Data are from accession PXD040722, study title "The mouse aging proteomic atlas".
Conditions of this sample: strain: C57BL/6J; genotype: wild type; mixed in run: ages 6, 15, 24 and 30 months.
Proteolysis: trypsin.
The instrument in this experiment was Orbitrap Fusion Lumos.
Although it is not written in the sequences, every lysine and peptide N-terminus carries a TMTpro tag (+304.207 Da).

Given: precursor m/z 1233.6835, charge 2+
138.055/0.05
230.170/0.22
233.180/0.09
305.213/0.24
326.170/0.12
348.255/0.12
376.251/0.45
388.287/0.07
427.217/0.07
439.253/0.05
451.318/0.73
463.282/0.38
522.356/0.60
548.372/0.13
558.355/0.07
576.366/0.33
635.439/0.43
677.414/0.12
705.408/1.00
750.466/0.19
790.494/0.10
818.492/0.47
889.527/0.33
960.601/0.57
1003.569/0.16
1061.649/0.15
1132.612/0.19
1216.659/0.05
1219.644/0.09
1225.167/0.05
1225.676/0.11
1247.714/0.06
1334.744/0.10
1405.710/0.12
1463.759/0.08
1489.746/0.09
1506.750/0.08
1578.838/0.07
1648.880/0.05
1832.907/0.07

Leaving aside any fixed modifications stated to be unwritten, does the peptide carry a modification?
No modifications to list.

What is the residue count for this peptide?
18 residues in total.

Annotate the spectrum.
  305.213 cleaved tag
  326.170 int(PLD)
  348.255 a1
  376.251 b1
  427.217 int(TPLD)
  439.253 int(PLDI)
  451.318 y1
  463.282 b2
  522.356 y2
  548.372 a3
  558.355 b3-H2O
  576.366 b3
  635.439 y3
  677.414 a4
  705.408 b4
  750.466 y4
  790.494 a5
  818.492 b5
  889.527 b6
  960.601 y6
  1003.569 b7
  1061.649 y7
  1132.612 b8
  1219.644 b9
  1225.167 precursor-NH3^2
  1225.676 precursor-NH3^2 isotope
  1247.714 y9
  1334.744 y10
  1405.710 b11
  1506.750 b12
  1648.880 y13

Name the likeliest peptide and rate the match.
ASIEIANESGETPLDIAK
Probability: 0.99

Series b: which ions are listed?
b1, b2, b3, b4, b5, b6, b7, b8, b9, b11 and b12.